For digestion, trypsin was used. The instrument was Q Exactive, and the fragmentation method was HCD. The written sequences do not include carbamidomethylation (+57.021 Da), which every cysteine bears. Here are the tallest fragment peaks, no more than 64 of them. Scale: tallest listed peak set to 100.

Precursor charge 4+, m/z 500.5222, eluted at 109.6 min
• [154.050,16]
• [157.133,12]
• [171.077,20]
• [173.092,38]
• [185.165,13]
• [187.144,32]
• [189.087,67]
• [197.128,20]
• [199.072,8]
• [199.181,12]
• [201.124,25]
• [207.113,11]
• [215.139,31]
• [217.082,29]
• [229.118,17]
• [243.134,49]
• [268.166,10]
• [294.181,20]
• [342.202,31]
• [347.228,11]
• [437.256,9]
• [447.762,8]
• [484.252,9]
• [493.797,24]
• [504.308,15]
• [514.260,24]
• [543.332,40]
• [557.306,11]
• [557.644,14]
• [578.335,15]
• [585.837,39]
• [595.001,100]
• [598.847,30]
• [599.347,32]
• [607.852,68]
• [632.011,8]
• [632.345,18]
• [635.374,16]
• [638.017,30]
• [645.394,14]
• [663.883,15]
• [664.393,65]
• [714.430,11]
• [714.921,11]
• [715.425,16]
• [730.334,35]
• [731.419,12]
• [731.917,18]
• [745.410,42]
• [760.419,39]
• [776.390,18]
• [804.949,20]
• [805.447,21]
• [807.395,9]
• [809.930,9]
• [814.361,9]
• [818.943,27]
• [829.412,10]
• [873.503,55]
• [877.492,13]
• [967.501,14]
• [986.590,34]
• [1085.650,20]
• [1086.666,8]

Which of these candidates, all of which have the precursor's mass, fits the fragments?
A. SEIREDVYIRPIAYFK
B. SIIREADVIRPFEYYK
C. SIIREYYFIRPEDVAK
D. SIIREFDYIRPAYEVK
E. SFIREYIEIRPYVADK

A, which is SEIREDVYIRPIAYFK.

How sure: 99%
Marked peaks:
595.00: y14^3+
189.09: a2
585.84: y9^2+
730.33: b6
638.02: y15^3+
217.08: b2
514.26: internal IRED
294.18: y2
635.37: y10^2+
504.31: y8^2+
557.64: y13^3+ isotope
877.49: y7-NH3
557.31: y13^3+
829.41: b7
199.07: b2-H2O
447.76: y7^2+
Likely also present: ATIEVIIDKELQK (3+), giving b2 173.09, y5 645.39, y6 760.42, y7 873.50, y8 986.59, y9 1085.65